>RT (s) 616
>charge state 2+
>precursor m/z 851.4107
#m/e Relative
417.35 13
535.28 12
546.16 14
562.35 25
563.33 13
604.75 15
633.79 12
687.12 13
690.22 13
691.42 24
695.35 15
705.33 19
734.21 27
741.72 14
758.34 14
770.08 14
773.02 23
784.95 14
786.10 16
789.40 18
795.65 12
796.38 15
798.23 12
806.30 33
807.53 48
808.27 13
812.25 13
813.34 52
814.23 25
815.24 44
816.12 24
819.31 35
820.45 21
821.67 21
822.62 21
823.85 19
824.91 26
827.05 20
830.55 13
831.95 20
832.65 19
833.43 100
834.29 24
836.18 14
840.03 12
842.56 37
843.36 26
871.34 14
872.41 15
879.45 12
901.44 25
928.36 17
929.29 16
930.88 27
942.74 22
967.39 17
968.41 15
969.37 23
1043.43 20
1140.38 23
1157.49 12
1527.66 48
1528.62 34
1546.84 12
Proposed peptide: RMEELHSQEMQKR
Conf.: 0.99
Other candidates: none found
Calculated monoisotopic mass: 1700.8087 Da; Bonds covered: 8 of 12; Source protein: Splicing factor, proline- and glutamine-rich (Sfpq, Q8VIJ6); Protein's organism: Mus musculus; Residues the ladder does not order: R1-E3, M10-K12
Fragment annotation: 1527.66 b12, 842.56 precursor-H2O++, 819.31 y6, 1528.62 b12 isotope, 562.35 y4, 691.42 y5, 1140.38 b9, 820.45 y6 isotope, 1043.43 y8, 796.38 b6, 546.16 b4, 417.35 b3

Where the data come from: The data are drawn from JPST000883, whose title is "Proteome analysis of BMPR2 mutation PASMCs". Species: Mus musculus. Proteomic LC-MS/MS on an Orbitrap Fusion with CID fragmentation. Recorded for this sample: material: pulmonary artery smooth muscle cells; genotype: BMPR2 mutant, PERK conditional knockout; treatment: hypoxia. Proteolysis was carried out with trypsin. Instrument for these spectra: Orbitrap Fusion ETD. Expect fragment mass errors of up to 0.5 m/z.